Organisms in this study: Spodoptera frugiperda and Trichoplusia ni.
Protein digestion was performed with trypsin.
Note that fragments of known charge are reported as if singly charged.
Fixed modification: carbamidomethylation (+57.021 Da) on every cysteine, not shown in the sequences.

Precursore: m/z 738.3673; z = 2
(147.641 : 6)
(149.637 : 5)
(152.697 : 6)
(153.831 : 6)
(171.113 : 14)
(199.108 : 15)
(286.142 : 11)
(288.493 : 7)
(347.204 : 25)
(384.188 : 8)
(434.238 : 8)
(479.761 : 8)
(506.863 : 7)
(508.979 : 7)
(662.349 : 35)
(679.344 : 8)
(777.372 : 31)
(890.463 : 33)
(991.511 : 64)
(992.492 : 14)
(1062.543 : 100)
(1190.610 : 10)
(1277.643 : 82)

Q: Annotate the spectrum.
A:
mz,ion
1062.543,y10
1277.643,y12
991.511,y9
662.349,y6
890.463,y8
777.372,y7
347.204,y3
199.108,b2
171.113,a2
286.142,b3
1190.610,y11
679.344,y13-NH3^2
384.188,internal-PSQA

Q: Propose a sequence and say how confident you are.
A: TPSQATLDSLDTAR (0.99)

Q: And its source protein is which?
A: SFRICE_010916 (SFRICE_010916, A0A2H1WHP4, Spodoptera frugiperda), residues 79 to 92 (shared; other genes: 1).

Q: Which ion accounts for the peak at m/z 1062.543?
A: The signal at m/z 1062.543 is annotated y10: the last 10 residues (ATLDSLDTAR), charge 1+.